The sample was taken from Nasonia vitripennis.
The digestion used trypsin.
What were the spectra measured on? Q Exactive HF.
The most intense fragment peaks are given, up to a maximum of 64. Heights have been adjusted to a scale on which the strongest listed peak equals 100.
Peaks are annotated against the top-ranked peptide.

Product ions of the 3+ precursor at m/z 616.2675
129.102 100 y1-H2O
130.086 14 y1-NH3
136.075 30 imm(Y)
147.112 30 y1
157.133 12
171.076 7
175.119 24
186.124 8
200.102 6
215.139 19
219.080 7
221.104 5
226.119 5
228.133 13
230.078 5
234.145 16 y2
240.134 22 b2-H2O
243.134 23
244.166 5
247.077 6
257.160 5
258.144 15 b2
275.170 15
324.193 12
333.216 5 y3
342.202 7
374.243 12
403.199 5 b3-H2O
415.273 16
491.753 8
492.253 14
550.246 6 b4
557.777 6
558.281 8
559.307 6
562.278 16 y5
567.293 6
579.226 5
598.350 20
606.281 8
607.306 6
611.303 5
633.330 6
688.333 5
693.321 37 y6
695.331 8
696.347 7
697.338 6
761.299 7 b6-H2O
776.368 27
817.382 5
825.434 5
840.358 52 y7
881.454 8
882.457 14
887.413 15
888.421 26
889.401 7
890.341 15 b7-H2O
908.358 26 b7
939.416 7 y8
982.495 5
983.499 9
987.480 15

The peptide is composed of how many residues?
Residues: 15.

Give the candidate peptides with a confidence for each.
EKYEDNEVM[Oxidation]MNDVSK
Estimated confidence: fairly confident
Next best: none

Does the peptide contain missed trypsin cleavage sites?
1, namely after K2.

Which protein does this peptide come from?
Kazal-like domain-containing protein (A0A7M7QMC3), residues 182 to 196; number of other genes with the same peptide: 3.

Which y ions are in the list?
y1, y2, y3, y5, y6, y7 and y8.

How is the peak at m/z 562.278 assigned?
m/z 562.278 = y5; the last 5 residues (NDVSK), charge 1+.